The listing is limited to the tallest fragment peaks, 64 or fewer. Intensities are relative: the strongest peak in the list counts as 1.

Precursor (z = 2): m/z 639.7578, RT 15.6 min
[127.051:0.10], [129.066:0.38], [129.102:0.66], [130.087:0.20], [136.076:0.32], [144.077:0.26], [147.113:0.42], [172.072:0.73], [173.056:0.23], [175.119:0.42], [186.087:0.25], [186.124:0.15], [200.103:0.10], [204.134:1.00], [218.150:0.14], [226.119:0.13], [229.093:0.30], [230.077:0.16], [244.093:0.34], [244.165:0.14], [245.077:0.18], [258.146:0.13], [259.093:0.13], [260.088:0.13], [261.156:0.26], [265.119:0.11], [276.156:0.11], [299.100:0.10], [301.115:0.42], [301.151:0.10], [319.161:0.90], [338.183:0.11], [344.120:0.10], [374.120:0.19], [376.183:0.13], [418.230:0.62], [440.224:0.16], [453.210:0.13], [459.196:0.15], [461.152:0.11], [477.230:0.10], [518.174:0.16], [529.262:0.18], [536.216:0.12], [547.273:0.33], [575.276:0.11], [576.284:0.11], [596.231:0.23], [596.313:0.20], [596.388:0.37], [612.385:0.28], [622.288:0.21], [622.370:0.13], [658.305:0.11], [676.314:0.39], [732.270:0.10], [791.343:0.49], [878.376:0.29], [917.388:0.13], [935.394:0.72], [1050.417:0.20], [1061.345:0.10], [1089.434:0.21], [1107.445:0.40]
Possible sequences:
  [+43.0058]-GAGDGSDEEVDGK	high
Mods: carbamylation on the N-terminus; Elemental formula: C48H75N15O26; Calculated monoisotopic mass: 1277.5008 Da; Mass error: +0.2 ppm; Share of listed intensity explained: 69%; Bond coverage: 11 of 12; Source protein: Myosin-9 (MYH9, P35579); Precursor neutral mass: 1277.501 Da
Fragment ions:
129.066 internal AG
129.102 y1-H2O+
130.087 y1-NH3+
144.077 a2+
147.113 y1+
172.072 b2+
173.056 internal GD
186.124 y2-H2O+
204.134 y2+
229.093 b3+
230.077 internal GDG
244.093 internal AGD
245.077 internal DE
259.093 internal EE
260.088 internal DGS
301.115 internal AGDG
301.151 y3-H2O+
319.161 y3+
344.120 b4+
374.120 internal DEE
418.230 y4+
459.196 y9-H2O++
461.152 internal SDEE
529.262 y5-H2O+
547.273 y5+
658.305 y6-H2O+
676.314 y6+
791.343 y7+
878.376 y8+
917.388 y9-H2O+
935.394 y9+
1050.417 y10+
1089.434 y11-H2O+
1107.445 y11+

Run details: Organism(s): Homo sapiens. Conditions of this sample: clinical group: histologically normal; time: adult; material: CD4+ T cells; extract: basic reversed-phase peptide fractionation; method: basic reversed-phase fractionation, LTQ Orbitrap Elite; fraction: 19. Digested with trypsin. For these spectra the fragmentation method was HCD.